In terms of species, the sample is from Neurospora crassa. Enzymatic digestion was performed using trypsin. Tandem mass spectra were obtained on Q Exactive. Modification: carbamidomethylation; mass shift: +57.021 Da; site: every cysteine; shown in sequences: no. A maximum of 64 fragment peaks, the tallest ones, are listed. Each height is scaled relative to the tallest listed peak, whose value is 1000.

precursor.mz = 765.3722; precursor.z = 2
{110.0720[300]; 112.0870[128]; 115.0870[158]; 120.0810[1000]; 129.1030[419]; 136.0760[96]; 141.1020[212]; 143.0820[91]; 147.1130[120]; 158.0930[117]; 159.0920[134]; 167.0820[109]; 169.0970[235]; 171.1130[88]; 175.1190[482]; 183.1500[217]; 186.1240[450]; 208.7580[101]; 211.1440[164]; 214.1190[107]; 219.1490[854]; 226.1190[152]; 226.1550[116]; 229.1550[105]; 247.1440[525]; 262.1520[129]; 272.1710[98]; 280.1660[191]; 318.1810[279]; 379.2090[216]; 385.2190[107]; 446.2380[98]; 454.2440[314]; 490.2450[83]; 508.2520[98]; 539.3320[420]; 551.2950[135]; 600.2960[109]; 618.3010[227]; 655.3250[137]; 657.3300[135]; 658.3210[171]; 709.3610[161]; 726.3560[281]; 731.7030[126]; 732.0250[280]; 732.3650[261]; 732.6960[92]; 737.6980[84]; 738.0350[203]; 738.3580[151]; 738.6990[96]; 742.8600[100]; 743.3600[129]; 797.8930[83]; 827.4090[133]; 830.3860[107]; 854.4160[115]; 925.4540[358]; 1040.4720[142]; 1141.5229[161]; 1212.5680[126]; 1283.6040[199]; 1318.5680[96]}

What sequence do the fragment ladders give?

The uncharged mass of the precursor at m/z 765.3722 (2+) is 1528.730 Da.

y ions in order from the C-terminus, measured from water plus a proton (19.018):
y1 175.1190: +156.1012 = R
y3 379.2090: +204.0900 = a gap that fits F + G (order open)
y4 508.2520: +129.0430 = E
y5 655.3250: +147.0730 = F
y6 726.3560: +71.0310 = A
y7 854.4160: +128.0600 = Q
y8 925.4540: +71.0380 = A
y9 1040.4720: +115.0180 = D
y10 1141.5229: +101.0509 = T
y11 1212.5680: +71.0451 = A
y12 1283.6040: +71.0360 = A
Last y ion to whole peptide (MH+): 246.13 = a gap that fits F + V (order open)

From the N-terminus, the b series, with one proton (1.007) as its origin:
b2 247.1440: +246.1367 = a gap that fits F + V (order open)
b3 318.1810: +71.0370 = A

Sequence with mass gaps: [gap 246.1367]AATDAQAFE[gap 204.0900]R.

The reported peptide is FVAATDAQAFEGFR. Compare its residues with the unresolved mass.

246.1367 Da is FV, whose residues add up to 246.137.
204.0900 Da is GF, whose residues add up to 204.090.
The peptide's calculated mass is 1528.731 Da.

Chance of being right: 0.99
Ions assigned: 175.12 y1; 379.21 y3; 508.25 y4; 655.33 y5; 726.36 y6; 854.42 y7; 925.45 y8; 1040.47 y9; 1141.52 y10; 1212.57 y11; 1283.60 y12; 247.14 b2; 318.18 b3; 158.09 y1-NH3; 490.25 y4-H2O; 658.32 b7-H2O; 219.15 a2; 115.09 internal AA-CO; 143.08 internal AA; 171.11 internal VA; 112.09 imm(R-NH3); 120.08 imm(F)